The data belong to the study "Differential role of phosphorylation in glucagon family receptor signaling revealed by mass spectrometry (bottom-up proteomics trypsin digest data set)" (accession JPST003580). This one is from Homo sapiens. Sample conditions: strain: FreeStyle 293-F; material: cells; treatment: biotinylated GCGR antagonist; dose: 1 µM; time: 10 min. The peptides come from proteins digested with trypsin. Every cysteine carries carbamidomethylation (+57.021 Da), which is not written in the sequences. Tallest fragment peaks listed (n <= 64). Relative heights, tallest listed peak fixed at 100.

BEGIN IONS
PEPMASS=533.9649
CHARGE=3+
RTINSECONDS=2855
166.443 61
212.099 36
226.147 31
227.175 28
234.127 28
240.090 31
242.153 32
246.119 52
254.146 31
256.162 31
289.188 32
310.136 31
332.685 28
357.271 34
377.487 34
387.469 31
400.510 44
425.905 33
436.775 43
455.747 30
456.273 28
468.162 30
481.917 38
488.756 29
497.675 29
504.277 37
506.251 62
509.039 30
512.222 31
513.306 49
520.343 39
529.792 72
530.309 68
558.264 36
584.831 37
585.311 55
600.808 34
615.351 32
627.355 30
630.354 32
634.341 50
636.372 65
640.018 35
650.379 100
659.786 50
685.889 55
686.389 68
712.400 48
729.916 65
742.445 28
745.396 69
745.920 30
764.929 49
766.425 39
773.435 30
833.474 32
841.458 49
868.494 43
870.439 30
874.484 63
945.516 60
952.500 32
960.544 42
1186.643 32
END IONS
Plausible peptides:
1. AASALQIATHTAFVAK (99%)
PTMs: none; Theoretical neutral mass: 1598.8780 Da; Precursor error: -3.2 ppm; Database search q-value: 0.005; Protein: Lamina-associated polypeptide 2, isoform alpha (TMPO, P42166); Protein positions: 576-591; Taxon: Homo sapiens; Neutral mass: 1598.873 Da; Peptide ends: one end was not made by the enzyme; Residues the ladder does not order: A2-S3, Q6-I7, T11-K16
Explained peaks: b3-18 (212.099), y11-18^2+ (584.831), y11-17^2+ (585.311), y6 (636.372), y12^2+ (650.379), y13^2+ (685.889), y13^2+ 13C (686.389), y15^2+ (764.929), y7 (773.435), y8 (874.484), y9 (945.516), y11 (1186.643)